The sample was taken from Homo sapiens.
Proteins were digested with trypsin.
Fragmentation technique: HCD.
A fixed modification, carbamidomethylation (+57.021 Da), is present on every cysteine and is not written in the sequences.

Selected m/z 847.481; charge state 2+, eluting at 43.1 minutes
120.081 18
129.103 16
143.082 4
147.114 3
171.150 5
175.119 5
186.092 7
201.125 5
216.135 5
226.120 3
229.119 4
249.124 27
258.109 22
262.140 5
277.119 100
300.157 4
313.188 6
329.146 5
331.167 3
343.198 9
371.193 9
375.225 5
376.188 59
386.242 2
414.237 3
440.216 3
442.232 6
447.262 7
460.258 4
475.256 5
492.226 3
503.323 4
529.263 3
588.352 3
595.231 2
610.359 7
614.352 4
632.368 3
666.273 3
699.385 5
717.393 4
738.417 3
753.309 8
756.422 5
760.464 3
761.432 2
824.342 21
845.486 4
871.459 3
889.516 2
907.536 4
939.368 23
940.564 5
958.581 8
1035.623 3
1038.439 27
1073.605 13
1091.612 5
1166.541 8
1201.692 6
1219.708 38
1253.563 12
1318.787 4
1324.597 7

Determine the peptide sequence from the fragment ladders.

Precursor m/z = 847.481, charge = 2+, neutral mass = 1692.947 Da.

y ions: C-terminus first, starting mass water plus a proton (19.018):
y1 147.114: +128.096 = K
y2 262.140: +115.026 = D
y3 375.225: +113.085 = L/I
y4 503.323: +128.098 = K
y5 632.368: +129.045 = E
y6 760.464: +128.096 = K
y7 907.536: +147.072 = F
y8 1035.623: +128.087 = K
y10 1219.708: +184.085 = possibly P + S (order not shown)
y11 1318.787: +99.079 = V
Final y -> MH+: 375.17 = a stretch that the mass alone does not identify

b ions, from the N-terminus, starting at a proton (1.007):
b2 277.119: +276.112 = possibly E + F (order not shown)
b3 376.188: +99.069 = V
b4 475.256: +99.068 = V

From these steps alone: [276.112 Da]VV[184.085 Da]KFKEKLDK. Any L could be I.

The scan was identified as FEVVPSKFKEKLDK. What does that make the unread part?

FE weighs 276.111, for the gap of 276.112.
PS weighs 184.085, for the gap of 184.085.
Calculated mass 1692.945 Da; observed 1692.947 Da.

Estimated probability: 0.99
Identified fragments:
y1 147.114
y2 262.140
y3 375.225
y4 503.323
y5 632.368
y6 760.464
y7 907.536
y8 1035.623
y10 1219.708
y10++ 610.359
y11 1318.787
b2 277.119
b3 376.188
b4 475.256
y1-H2O 129.103
y5-H2O 614.352
y7-H2O 889.516
y10-H2O 1201.692
a2 249.124
a4 447.262
internal-EV-CO 201.125
internal-SK 216.135
internal-EV 229.119
internal-PSK 313.188
internal-KEK 386.242
internal-PSKF 460.258
internal-PSKFK 588.352
internal-PSKFKE 717.393
imm(F) 120.081